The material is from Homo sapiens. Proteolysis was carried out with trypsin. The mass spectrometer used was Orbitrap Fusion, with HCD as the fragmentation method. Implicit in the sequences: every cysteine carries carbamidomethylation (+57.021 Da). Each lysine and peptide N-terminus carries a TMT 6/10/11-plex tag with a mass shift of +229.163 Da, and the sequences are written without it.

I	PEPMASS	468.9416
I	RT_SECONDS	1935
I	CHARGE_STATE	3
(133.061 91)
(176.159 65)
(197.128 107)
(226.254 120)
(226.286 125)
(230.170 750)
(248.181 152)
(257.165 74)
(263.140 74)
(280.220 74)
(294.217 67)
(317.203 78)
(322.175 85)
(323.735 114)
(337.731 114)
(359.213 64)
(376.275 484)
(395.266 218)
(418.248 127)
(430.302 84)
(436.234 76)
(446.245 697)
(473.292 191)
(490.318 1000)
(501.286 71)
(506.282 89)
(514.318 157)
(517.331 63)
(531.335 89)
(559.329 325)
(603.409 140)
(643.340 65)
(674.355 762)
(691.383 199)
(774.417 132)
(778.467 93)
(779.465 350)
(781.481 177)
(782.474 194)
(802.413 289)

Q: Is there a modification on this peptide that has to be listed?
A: No, none.

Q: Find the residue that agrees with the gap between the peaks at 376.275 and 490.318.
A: Subtraction gives 114.043, which matches the residue mass of asparagine (N) (114.043).

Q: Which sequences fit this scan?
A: {"SEIDQINK": "99%"}

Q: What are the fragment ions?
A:
  376.275 y1
  490.318 y2
  603.409 y3
  317.203 b1
  446.245 b2
  559.329 b3
  674.355 b4
  802.413 b5
  473.292 y2-NH3
  418.248 a2
  531.335 a3
  774.417 a5
  230.170 whole tag

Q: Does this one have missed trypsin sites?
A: None were missed.